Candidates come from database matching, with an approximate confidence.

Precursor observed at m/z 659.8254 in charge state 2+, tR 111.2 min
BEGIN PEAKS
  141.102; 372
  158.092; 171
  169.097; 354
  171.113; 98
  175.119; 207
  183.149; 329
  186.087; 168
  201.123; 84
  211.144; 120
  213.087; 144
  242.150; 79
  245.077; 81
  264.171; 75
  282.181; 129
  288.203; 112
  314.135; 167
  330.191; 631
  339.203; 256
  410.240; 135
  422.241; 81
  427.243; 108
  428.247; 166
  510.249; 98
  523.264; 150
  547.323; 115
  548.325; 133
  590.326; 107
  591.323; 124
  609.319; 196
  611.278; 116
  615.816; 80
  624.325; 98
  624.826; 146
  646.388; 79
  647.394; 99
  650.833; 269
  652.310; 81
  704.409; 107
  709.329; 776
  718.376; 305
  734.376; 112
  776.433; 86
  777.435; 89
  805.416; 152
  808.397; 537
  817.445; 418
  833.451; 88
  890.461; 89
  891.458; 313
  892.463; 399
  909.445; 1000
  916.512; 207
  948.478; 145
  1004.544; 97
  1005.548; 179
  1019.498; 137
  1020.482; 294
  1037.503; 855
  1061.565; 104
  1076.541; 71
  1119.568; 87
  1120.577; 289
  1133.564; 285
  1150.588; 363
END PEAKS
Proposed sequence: NAGC[Carbamidomethyl]VVTDDVIR
Assignment confidence: 0.90
Formula: C53H91N17O20S; Calculated mass: 1317.6347 Da; Error: +1.2 ppm; Matched intensity: 14%; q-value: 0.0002; Measured neutral mass: 1317.636 Da
Peak assignments: 158.092: a2, 175.119: y1, 186.087: b2, 288.203: y2, 718.376: y6, 817.445: y7, 916.512: y8, 1076.541: y9, 1133.564: y10
Likely co-fragmented peptide: TPDIDEVGITTR (2+), giving 314.135: b3, 547.323: y5, 646.388: y6, 890.461: y8

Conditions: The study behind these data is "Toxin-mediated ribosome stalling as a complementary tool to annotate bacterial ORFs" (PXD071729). Biological source: Mycobacterium tuberculosis H37Rv. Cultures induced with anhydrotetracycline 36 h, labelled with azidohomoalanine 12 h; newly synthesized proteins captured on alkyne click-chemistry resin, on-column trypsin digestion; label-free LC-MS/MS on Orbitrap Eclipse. Enzyme: trypsin. Mass spectrometer: Orbitrap Eclipse.